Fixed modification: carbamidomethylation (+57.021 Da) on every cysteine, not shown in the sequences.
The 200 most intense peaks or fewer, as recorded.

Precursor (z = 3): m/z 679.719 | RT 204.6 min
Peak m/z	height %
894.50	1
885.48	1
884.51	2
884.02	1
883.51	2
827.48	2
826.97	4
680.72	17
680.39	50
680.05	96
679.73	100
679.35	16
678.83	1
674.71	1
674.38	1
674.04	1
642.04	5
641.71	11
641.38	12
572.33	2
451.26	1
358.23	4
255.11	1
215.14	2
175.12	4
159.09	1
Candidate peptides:
#1 DRLPVALELEADRLASLR - highly likely
PTMs: none
Chemical formula: C88H153N27O28
Calculated mass: 2036.1378 Da
Share of listed intensity explained: 15%
Cleavages seen: 7 of 17
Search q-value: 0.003
Protein: Processin peptidase (PP_5112, Q88CR8)
Protein positions: 121-138
Precursor neutral mass: 2036.135 Da
Peak annotations: 175.12 y1+; 255.11 b2-NH3+; 358.23 y6++; 451.26 y8++; 572.33 y10++; 641.38 y17+++; 641.71 y17+++ isotope; 642.04 y17+++ 2nd isotope; 674.04 precursor-NH3+++; 674.38 precursor-NH3+++ isotope; 674.71 precursor-NH3+++ 2nd isotope; 826.97 y15++; 827.48 y15++ isotope; 883.51 y16++; 884.02 y16++ isotope; 894.50 b8+

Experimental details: Taxonomy: Pseudomonas putida KT2440. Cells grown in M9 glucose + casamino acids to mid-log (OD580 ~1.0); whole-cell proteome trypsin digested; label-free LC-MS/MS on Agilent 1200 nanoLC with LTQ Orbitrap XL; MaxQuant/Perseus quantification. The digest was prepared with trypsin. Spectra were acquired on LTQ Orbitrap XL.